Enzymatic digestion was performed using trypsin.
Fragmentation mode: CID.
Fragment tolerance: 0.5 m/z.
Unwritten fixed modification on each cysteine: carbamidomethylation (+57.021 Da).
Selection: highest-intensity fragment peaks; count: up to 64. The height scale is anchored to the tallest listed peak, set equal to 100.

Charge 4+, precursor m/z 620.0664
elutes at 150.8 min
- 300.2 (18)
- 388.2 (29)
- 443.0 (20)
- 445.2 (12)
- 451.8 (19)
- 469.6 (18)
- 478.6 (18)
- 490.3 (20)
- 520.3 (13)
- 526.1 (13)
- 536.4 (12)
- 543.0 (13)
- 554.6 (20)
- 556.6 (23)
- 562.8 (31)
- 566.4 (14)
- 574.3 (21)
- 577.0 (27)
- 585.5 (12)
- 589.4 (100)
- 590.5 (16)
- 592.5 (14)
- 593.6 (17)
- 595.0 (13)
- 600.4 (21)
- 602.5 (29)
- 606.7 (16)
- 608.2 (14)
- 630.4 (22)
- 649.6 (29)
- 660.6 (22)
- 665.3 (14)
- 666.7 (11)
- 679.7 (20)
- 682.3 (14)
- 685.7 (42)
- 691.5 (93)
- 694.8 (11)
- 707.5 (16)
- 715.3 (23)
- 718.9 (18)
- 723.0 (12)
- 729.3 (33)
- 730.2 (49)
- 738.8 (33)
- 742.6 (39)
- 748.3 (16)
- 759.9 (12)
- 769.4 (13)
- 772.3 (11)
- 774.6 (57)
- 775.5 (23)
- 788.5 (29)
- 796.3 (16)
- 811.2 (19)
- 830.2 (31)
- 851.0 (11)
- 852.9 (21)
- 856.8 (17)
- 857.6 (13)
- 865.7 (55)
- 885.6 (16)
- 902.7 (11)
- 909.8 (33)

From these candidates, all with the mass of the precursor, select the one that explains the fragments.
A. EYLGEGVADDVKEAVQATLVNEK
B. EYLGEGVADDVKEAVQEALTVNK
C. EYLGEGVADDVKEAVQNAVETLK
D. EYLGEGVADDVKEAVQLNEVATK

Option: C; peptide: EYLGEGVADDVKEAVQNAVETLK. Matched ions (b and y): 20 for A, 20 for B, 23 for C and 19 for D.

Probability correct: 99%
Fragment annotation: 490.3: y(4), 589.4: y(5), 590.5: y(5) iso1, 592.5: b(5), 660.6: y(6), 691.5: y(20) 3+, 715.3: y(13) 2+, 729.3: y(21) 3+, 730.2: b(14)-H2O 2+, 738.8: b(14) 2+, 748.3: b(7), 774.6: y(7), 775.5: y(7) iso1, 788.5: b(15) 2+, 830.2: y(15) 2+, 852.9: b(16) 2+, 865.7: y(16) 2+, 902.7: y(8), 909.8: b(17) 2+